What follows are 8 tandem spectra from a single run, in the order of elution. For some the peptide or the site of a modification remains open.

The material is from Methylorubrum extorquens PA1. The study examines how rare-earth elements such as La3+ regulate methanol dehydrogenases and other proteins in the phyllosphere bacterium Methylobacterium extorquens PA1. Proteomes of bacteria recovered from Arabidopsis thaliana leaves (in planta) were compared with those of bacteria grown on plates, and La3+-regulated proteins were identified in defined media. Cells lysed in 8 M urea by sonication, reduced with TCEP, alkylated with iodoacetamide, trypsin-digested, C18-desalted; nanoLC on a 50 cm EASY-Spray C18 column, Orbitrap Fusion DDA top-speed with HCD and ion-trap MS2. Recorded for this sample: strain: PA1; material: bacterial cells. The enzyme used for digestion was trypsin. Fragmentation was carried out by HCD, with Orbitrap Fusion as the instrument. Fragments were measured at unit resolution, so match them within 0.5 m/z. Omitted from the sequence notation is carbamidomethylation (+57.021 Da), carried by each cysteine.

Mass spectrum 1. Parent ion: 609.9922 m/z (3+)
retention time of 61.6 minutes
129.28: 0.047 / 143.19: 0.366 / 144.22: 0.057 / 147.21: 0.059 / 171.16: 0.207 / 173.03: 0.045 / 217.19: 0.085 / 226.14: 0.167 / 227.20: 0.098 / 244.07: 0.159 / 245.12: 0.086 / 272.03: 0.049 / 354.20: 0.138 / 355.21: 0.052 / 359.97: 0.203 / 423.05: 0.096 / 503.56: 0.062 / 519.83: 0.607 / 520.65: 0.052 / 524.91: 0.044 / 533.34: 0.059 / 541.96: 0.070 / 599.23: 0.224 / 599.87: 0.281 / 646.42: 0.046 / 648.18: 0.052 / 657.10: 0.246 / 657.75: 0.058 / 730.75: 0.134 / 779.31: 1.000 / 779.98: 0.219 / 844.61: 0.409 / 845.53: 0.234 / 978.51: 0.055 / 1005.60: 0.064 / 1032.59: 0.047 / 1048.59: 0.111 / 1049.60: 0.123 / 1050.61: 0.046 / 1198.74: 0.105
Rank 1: N[+0.9840]GVPFDPQKPTITSGIR
Probability: 95%
Not ruled out: none found
Modified residues: deamidation on N1 | Theoretical neutral mass: 1826.9527 Da | Species: Methylorubrum extorquens | Observed mass: 1826.955 Da | Residues whose order the peaks leave open: N1-G2, P7-K9, P10-T11, T13-R17
Fragment ions:
129.28: 0.047 (unknown) / 143.19: 0.366 (unknown) / 144.22: 0.057 (unknown) / 147.21: 0.059 (unknown) / 171.16: 0.207 (unknown) / 173.03: 0.045 (b2) / 217.19: 0.085 (unknown) / 226.14: 0.167 (unknown) / 227.20: 0.098 (unknown) / 244.07: 0.159 (a3) / 245.12: 0.086 (unknown) / 272.03: 0.049 (b3) / 354.20: 0.138 (unknown) / 355.21: 0.052 (unknown) / 359.97: 0.203 (unknown) / 423.05: 0.096 (y8 2+) / 503.56: 0.062 (unknown) / 519.83: 0.607 (y14 3+) / 520.65: 0.052 (unknown) / 524.91: 0.044 (unknown) / 533.34: 0.059 (y5) / 541.96: 0.070 (unknown) / 599.23: 0.224 (y11 2+) / 599.87: 0.281 (unknown) / 646.42: 0.046 (y6) / 648.18: 0.052 (unknown) / 657.10: 0.246 (y12 2+) / 657.75: 0.058 (unknown) / 730.75: 0.134 (y13 2+) / 779.31: 1.000 (y14 2+) / 779.98: 0.219 (unknown) / 844.61: 0.409 (y8) / 845.53: 0.234 (y8 iso1) / 978.51: 0.055 (unknown) / 1005.60: 0.064 (unknown) / 1032.59: 0.047 (unknown) / 1048.59: 0.111 (unknown) / 1049.60: 0.123 (unknown) / 1050.61: 0.046 (unknown) / 1198.74: 0.105 (unknown)

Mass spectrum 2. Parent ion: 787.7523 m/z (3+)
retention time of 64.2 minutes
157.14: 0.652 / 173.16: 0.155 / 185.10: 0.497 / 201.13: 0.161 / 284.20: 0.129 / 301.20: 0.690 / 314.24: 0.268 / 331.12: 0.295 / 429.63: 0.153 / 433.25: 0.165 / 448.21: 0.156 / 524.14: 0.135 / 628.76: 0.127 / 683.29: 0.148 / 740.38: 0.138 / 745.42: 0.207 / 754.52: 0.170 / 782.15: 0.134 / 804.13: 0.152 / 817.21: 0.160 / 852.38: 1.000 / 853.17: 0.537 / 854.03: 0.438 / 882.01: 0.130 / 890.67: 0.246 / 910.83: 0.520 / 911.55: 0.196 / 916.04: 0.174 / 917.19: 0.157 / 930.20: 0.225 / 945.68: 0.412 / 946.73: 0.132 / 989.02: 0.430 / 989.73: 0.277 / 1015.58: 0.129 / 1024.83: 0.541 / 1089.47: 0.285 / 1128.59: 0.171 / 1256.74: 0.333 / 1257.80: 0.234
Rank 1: ALEASGEPVGGHPITSLVTVN[+0.9840]GVR
Probability: 95%
Not ruled out: none found
Modified residues: deamidation on N21 | Theoretical neutral mass: 2360.2336 Da | Observed mass: 2360.235 Da | Residues whose order the peaks leave open: A1-L2, S5-E7, G11-H12, P13-I14, T15-L17, V18-N21, G22-R24
Fragment ions:
157.14: 0.652 (a2 or y1-H2O) / 173.16: 0.155 (unknown) / 185.10: 0.497 (b2) / 201.13: 0.161 (unknown) / 284.20: 0.129 (unknown) / 301.20: 0.690 (unknown) / 314.24: 0.268 (b3 or y3-NH3) / 331.12: 0.295 (y3) / 429.63: 0.153 (unknown) / 433.25: 0.165 (unknown) / 448.21: 0.156 (unknown) / 524.14: 0.135 (y10 2+) / 628.76: 0.127 (y12 2+) / 683.29: 0.148 (unknown) / 740.38: 0.138 (unknown) / 745.42: 0.207 (y7) / 754.52: 0.170 (y15 2+) / 782.15: 0.134 (p-H2O 3+) / 804.13: 0.152 (y16 2+) / 817.21: 0.160 (unknown) / 852.38: 1.000 (y17 2+) / 853.17: 0.537 (unknown) / 854.03: 0.438 (unknown) / 882.01: 0.130 (unknown) / 890.67: 0.246 (unknown) / 910.83: 0.520 (unknown) / 911.55: 0.196 (b10) / 916.04: 0.174 (unknown) / 917.19: 0.157 (unknown) / 930.20: 0.225 (unknown) / 945.68: 0.412 (y9 or y19 2+) / 946.73: 0.132 (unknown) / 989.02: 0.430 (y20 2+) / 989.73: 0.277 (unknown) / 1015.58: 0.129 (unknown) / 1024.83: 0.541 (y21 2+) / 1089.47: 0.285 (y22 2+) / 1128.59: 0.171 (unknown) / 1256.74: 0.333 (y12) / 1257.80: 0.234 (y12 iso1)

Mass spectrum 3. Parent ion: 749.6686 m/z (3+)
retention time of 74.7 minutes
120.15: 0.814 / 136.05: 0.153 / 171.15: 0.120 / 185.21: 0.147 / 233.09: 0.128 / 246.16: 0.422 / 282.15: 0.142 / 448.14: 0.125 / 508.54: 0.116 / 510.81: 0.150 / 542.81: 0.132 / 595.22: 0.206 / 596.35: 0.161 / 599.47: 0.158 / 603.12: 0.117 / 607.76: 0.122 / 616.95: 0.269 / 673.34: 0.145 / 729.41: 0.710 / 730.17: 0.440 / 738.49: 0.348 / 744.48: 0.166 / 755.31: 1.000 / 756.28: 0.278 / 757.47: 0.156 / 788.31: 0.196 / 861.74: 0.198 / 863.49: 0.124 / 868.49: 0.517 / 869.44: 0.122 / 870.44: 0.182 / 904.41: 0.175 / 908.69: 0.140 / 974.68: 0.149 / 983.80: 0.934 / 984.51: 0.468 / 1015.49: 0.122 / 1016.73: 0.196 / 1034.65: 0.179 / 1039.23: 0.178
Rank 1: TN[+0.9840]FPHSANSQFFICFSDAR
Probability: 80%
Not ruled out: TNFPHSAN[+0.9840]SQFFICFSDAR (10%)
Species: Methylorubrum extorquens | Observed mass: 2245.984 Da
Fragment ions, assuming the first:
120.15: 0.814 (immonium F) / 136.05: 0.153 (unknown) / 171.15: 0.120 (unknown) / 185.21: 0.147 (unknown) / 233.09: 0.128 (unknown) / 246.16: 0.422 (y2) / 282.15: 0.142 (unknown) / 448.14: 0.125 (y4) / 508.54: 0.116 (y8 2+) / 510.81: 0.150 (unknown) / 542.81: 0.132 (unknown) / 595.22: 0.206 (y5) / 596.35: 0.161 (unknown) / 599.47: 0.158 (unknown) / 603.12: 0.117 (unknown) / 607.76: 0.122 (b11-H2O 2+) / 616.95: 0.269 (b11 2+) / 673.34: 0.145 (unknown) / 729.41: 0.710 (unknown) / 730.17: 0.440 (unknown) / 738.49: 0.348 (unknown) / 744.48: 0.166 (unknown) / 755.31: 1.000 (y6) / 756.28: 0.278 (unknown) / 757.47: 0.156 (unknown) / 788.31: 0.196 (unknown) / 861.74: 0.198 (unknown) / 863.49: 0.124 (unknown) / 868.49: 0.517 (y7) / 869.44: 0.122 (y7 iso1) / 870.44: 0.182 (b8) / 904.41: 0.175 (unknown) / 908.69: 0.140 (unknown) / 974.68: 0.149 (unknown) / 983.80: 0.934 (unknown) / 984.51: 0.468 (unknown) / 1015.49: 0.122 (y8) / 1016.73: 0.196 (unknown) / 1034.65: 0.179 (unknown) / 1039.23: 0.178 (unknown)

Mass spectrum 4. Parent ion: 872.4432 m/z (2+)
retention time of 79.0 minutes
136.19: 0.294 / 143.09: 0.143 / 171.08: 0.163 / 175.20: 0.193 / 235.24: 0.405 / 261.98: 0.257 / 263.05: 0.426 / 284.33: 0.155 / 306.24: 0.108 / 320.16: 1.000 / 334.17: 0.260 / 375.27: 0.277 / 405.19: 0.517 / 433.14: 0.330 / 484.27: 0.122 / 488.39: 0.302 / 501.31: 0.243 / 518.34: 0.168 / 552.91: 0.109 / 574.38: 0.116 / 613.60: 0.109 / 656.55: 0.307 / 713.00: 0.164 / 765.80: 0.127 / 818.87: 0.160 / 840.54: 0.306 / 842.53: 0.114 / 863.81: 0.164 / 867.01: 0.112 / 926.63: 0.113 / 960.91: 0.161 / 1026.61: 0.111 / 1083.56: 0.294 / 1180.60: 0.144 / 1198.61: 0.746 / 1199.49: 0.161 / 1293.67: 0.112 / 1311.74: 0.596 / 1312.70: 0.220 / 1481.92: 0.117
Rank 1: VYGILN[+0.9840]GTCNYILSR
Probability: 99%
Not ruled out: none found
Modified residues: deamidation on N6 | Theoretical neutral mass: 1742.8662 Da | Observed mass: 1742.872 Da | Residues whose order the peaks leave open: V1-Y2, T8-Y11, L13-S14
Fragment ions:
136.19: 0.294 (immonium Y) / 143.09: 0.143 (unknown) / 171.08: 0.163 (unknown) / 175.20: 0.193 (y1) / 235.24: 0.405 (a2) / 261.98: 0.257 (unknown) / 263.05: 0.426 (b2) / 284.33: 0.155 (unknown) / 306.24: 0.108 (unknown) / 320.16: 1.000 (b3) / 334.17: 0.260 (unknown) / 375.27: 0.277 (y3) / 405.19: 0.517 (a4) / 433.14: 0.330 (b4) / 484.27: 0.122 (unknown) / 488.39: 0.302 (y4) / 501.31: 0.243 (unknown) / 518.34: 0.168 (a5) / 552.91: 0.109 (unknown) / 574.38: 0.116 (unknown) / 613.60: 0.109 (unknown) / 656.55: 0.307 (y11 2+) / 713.00: 0.164 (y12 2+) / 765.80: 0.127 (unknown) / 818.87: 0.160 (unknown) / 840.54: 0.306 (unknown) / 842.53: 0.114 (unknown) / 863.81: 0.164 (unknown) / 867.01: 0.112 (unknown) / 926.63: 0.113 (unknown) / 960.91: 0.161 (unknown) / 1026.61: 0.111 (y8) / 1083.56: 0.294 (y9) / 1180.60: 0.144 (y10-H2O) / 1198.61: 0.746 (y10) / 1199.49: 0.161 (y10 iso1) / 1293.67: 0.112 (y11-H2O) / 1311.74: 0.596 (y11) / 1312.70: 0.220 (y11 iso1) / 1481.92: 0.117 (y13)

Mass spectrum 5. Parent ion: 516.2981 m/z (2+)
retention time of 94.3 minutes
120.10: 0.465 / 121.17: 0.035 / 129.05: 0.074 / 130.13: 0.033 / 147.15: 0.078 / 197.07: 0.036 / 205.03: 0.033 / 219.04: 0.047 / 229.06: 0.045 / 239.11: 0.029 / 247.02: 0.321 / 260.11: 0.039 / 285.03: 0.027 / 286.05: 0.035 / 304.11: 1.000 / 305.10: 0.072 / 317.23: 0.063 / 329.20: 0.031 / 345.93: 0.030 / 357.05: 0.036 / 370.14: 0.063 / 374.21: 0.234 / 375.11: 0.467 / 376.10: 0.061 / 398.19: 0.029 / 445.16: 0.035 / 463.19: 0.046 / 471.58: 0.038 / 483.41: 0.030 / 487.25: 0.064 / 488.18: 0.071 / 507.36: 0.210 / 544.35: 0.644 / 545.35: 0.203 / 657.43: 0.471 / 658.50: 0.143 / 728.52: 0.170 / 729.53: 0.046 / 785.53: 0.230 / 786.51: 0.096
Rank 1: [+27.9949]-AFGALGIGGLK
Probability: 90%
Not ruled out: none found
Modified residues: formylation on the N-terminus | Theoretical neutral mass: 1030.5811 Da | Observed mass: 1030.582 Da | Residues whose order the peaks leave open: A1-F2
Fragment ions:
120.10: 0.465 (immonium F) / 121.17: 0.035 (unknown) / 129.05: 0.074 (y1-H2O) / 130.13: 0.033 (unknown) / 147.15: 0.078 (y1) / 197.07: 0.036 (unknown) / 205.03: 0.033 (unknown) / 219.04: 0.047 (a2) / 229.06: 0.045 (b2-H2O) / 239.11: 0.029 (unknown) / 247.02: 0.321 (b2) / 260.11: 0.039 (y2) / 285.03: 0.027 (unknown) / 286.05: 0.035 (b3-H2O) / 304.11: 1.000 (b3) / 305.10: 0.072 (unknown) / 317.23: 0.063 (y3) / 329.20: 0.031 (y7 2+) / 345.93: 0.030 (unknown) / 357.05: 0.036 (unknown) / 370.14: 0.063 (unknown) / 374.21: 0.234 (y4) / 375.11: 0.467 (b4) / 376.10: 0.061 (b4 iso1) / 398.19: 0.029 (unknown) / 445.16: 0.035 (unknown) / 463.19: 0.046 (unknown) / 471.58: 0.038 (unknown) / 483.41: 0.030 (unknown) / 487.25: 0.064 (y5) / 488.18: 0.071 (b5) / 507.36: 0.210 (p-H2O 2+) / 544.35: 0.644 (y6) / 545.35: 0.203 (unknown) / 657.43: 0.471 (y7) / 658.50: 0.143 (y7 iso1) / 728.52: 0.170 (y8) / 729.53: 0.046 (y8 iso1) / 785.53: 0.230 (y9) / 786.51: 0.096 (y9 iso1)

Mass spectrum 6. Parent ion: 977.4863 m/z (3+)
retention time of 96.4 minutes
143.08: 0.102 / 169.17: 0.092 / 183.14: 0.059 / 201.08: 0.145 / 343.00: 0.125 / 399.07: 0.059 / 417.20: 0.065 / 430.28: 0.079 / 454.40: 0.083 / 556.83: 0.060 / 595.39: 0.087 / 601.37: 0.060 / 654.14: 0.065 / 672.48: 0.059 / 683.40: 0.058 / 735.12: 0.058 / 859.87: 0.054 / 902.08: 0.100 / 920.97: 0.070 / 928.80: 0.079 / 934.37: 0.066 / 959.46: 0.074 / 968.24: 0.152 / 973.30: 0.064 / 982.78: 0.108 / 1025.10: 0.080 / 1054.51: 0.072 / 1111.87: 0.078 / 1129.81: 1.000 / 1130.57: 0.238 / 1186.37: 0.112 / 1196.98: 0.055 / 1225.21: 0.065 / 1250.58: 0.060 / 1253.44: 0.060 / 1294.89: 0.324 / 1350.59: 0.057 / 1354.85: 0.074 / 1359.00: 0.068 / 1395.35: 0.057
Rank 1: AAAESEIPLISAVGHETDTTLIDFASDR picked at isotope +1
Probability: 40%
Not ruled out: none found
Observed mass: 2929.437 Da (M+1 peak)
Fragment ions:
143.08: 0.102 (b2) / 169.17: 0.092 (unknown) / 183.14: 0.059 (unknown) / 201.08: 0.145 (unknown) / 343.00: 0.125 (b4) / 399.07: 0.059 (unknown) / 417.20: 0.065 (unknown) / 430.28: 0.079 (unknown) / 454.40: 0.083 (unknown) / 556.83: 0.060 (unknown) / 595.39: 0.087 (y5) / 601.37: 0.060 (unknown) / 654.14: 0.065 (unknown) / 672.48: 0.059 (b7) / 683.40: 0.058 (unknown) / 735.12: 0.058 (unknown) / 859.87: 0.054 (unknown) / 902.08: 0.100 (unknown) / 920.97: 0.070 (unknown) / 928.80: 0.079 (unknown) / 934.37: 0.066 (unknown) / 959.46: 0.074 (unknown) / 968.24: 0.152 (y18 2+) / 973.30: 0.064 (unknown) / 982.78: 0.108 (unknown) / 1025.10: 0.080 (unknown) / 1054.51: 0.072 (unknown) / 1111.87: 0.078 (unknown) / 1129.81: 1.000 (y21 2+) / 1130.57: 0.238 (unknown) / 1186.37: 0.112 (y22 2+) / 1196.98: 0.055 (unknown) / 1225.21: 0.065 (unknown) / 1250.58: 0.060 (y23 2+) / 1253.44: 0.060 (unknown) / 1294.89: 0.324 (unknown) / 1350.59: 0.057 (unknown) / 1354.85: 0.074 (y12) / 1359.00: 0.068 (y25 2+) / 1395.35: 0.057 (unknown)

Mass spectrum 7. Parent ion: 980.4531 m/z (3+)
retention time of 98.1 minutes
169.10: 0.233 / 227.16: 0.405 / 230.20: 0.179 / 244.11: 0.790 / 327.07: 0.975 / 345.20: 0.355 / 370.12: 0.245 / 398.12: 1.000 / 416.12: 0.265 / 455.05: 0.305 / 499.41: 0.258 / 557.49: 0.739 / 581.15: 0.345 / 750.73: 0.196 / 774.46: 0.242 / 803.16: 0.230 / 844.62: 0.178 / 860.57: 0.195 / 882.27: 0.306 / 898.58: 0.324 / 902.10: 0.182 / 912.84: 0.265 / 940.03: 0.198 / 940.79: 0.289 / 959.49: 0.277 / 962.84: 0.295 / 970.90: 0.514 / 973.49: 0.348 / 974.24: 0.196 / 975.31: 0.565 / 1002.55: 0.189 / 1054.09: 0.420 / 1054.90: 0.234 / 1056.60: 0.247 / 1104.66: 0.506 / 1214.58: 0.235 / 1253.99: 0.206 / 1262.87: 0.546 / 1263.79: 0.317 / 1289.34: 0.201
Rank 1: [+27.9949]-SAGTATDTTDLDSFFSAHLAETDPEIAK
Probability: 40%
Not ruled out: none found
Observed mass: 2938.337 Da
Fragment ions:
169.10: 0.233 (b2-H2O) / 227.16: 0.405 (unknown) / 230.20: 0.179 (unknown) / 244.11: 0.790 (b3) / 327.07: 0.975 (b4-H2O) / 345.20: 0.355 (b4) / 370.12: 0.245 (unknown) / 398.12: 1.000 (b5-H2O) / 416.12: 0.265 (b5) / 455.05: 0.305 (unknown) / 499.41: 0.258 (unknown) / 557.49: 0.739 (y5) / 581.15: 0.345 (unknown) / 750.73: 0.196 (unknown) / 774.46: 0.242 (unknown) / 803.16: 0.230 (unknown) / 844.62: 0.178 (unknown) / 860.57: 0.195 (unknown) / 882.27: 0.306 (y16 2+) / 898.58: 0.324 (unknown) / 902.10: 0.182 (unknown) / 912.84: 0.265 (unknown) / 940.03: 0.198 (unknown) / 940.79: 0.289 (unknown) / 959.49: 0.277 (unknown) / 962.84: 0.295 (unknown) / 970.90: 0.514 (unknown) / 973.49: 0.348 (y9) / 974.24: 0.196 (unknown) / 975.31: 0.565 (unknown) / 1002.55: 0.189 (unknown) / 1054.09: 0.420 (unknown) / 1054.90: 0.234 (unknown) / 1056.60: 0.247 (unknown) / 1104.66: 0.506 (unknown) / 1214.58: 0.235 (unknown) / 1253.99: 0.206 (unknown) / 1262.87: 0.546 (y23 2+) / 1263.79: 0.317 (unknown) / 1289.34: 0.201 (y24-H2O 2+)

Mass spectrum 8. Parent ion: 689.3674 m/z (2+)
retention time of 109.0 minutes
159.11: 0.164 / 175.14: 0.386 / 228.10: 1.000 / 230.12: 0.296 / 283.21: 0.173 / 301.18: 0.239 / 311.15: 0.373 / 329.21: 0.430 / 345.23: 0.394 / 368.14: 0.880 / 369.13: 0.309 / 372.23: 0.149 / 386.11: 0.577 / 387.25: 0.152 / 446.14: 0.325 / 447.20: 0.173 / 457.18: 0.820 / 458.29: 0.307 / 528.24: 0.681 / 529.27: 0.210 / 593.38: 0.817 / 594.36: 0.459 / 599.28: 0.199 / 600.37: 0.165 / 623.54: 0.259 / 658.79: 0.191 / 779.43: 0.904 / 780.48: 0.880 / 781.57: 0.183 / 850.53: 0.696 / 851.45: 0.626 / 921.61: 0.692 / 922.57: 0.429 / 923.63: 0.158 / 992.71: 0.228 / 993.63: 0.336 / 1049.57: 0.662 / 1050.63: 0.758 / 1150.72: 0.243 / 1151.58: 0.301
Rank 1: [+43.0058]-ALTGAAAWFTGLR
Probability: 90%
Not ruled out: none found
Modified residues: carbamylation on the N-terminus | Theoretical neutral mass: 1376.7201 Da | Species: Methylorubrum extorquens | Observed mass: 1376.720 Da | Residues whose order the peaks leave open: A1-L2, G11-L12
Fragment ions:
159.11: 0.164 (immonium W) / 175.14: 0.386 (y1) / 228.10: 1.000 (b2) / 230.12: 0.296 (unknown) / 283.21: 0.173 (unknown) / 301.18: 0.239 (a3) / 311.15: 0.373 (b3-H2O) / 329.21: 0.430 (b3) / 345.23: 0.394 (y3) / 368.14: 0.880 (b4-H2O) / 369.13: 0.309 (b4-H2O iso1) / 372.23: 0.149 (unknown) / 386.11: 0.577 (b4) / 387.25: 0.152 (b4 iso1) / 446.14: 0.325 (y4) / 447.20: 0.173 (unknown) / 457.18: 0.820 (b5) / 458.29: 0.307 (b5 iso1) / 528.24: 0.681 (b6) / 529.27: 0.210 (b6 iso1) / 593.38: 0.817 (y5) / 594.36: 0.459 (unknown) / 599.28: 0.199 (b7) / 600.37: 0.165 (unknown) / 623.54: 0.259 (y12-H2O 2+) / 658.79: 0.191 (unknown) / 779.43: 0.904 (y6) / 780.48: 0.880 (unknown) / 781.57: 0.183 (unknown) / 850.53: 0.696 (y7) / 851.45: 0.626 (unknown) / 921.61: 0.692 (y8) / 922.57: 0.429 (y8 iso1) / 923.63: 0.158 (unknown) / 992.71: 0.228 (y9) / 993.63: 0.336 (unknown) / 1049.57: 0.662 (y10) / 1050.63: 0.758 (unknown) / 1150.72: 0.243 (y11) / 1151.58: 0.301 (unknown)